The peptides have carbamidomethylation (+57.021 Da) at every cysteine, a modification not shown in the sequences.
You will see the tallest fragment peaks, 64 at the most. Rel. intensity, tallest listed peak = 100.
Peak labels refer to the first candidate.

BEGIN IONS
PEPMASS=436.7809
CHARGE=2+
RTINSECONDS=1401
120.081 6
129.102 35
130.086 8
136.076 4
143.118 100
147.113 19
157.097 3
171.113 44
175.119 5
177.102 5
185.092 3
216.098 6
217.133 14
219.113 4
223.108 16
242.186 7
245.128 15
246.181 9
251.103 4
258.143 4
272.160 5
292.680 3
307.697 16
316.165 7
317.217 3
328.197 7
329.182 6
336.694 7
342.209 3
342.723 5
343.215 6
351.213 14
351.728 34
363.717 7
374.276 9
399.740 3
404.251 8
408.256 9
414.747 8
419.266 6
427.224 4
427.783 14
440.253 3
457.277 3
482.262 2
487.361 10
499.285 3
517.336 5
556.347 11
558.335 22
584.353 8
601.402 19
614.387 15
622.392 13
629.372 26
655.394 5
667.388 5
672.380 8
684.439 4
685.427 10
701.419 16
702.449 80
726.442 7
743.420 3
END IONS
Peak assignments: y1-H2O = 129.102; y1-NH3 = 130.086; a2 = 143.118; y1 = 147.113; b2 = 171.113; int(TN) = 216.098; int(LK) = 242.186; y2 = 246.181; b3 = 272.160; int(ITN) = 329.182; y6-H2O++ = 342.723; y6-NH3++ = 343.215; y6++ = 351.728; y3 = 374.276; int(TNLK) = 457.277; b5-NH3 = 482.262; y4 = 487.361; b5 = 499.285; y5 = 601.402; y6-H2O = 684.439; y6-NH3 = 685.427; y6 = 702.449; b7 = 726.442
Putative peptide: GITNLKVK (prob. 99%)
Monoisotopic mass: 871.5491 Da
Explained intensity: 56%
Bond coverage: 6 of 7
Precursor neutral mass: 871.547 Da
Residues the ladder does not order: G1-I2

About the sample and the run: Sample details: run type: standard. Fragmentation mode: HCD. Source: synthetic peptides.